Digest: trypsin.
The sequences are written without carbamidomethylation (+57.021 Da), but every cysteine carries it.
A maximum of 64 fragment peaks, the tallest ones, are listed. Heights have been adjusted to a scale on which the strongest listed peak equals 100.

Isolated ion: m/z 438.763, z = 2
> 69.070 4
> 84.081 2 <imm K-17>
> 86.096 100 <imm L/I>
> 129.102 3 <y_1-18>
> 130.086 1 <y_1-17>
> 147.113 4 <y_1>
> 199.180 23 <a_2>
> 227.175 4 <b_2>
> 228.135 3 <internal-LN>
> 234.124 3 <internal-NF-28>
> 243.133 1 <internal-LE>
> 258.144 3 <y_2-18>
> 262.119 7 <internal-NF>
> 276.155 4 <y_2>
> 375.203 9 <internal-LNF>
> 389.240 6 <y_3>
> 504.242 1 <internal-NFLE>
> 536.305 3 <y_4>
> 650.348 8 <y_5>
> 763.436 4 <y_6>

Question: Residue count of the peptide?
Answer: A total of 7 residues.

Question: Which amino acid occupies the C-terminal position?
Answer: Residue: lysine (K).

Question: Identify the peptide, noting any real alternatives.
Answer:
1. ILNFLEK | 0.90
2. LINFLEK | 0.10
Mass alone cannot separate the I and L versions.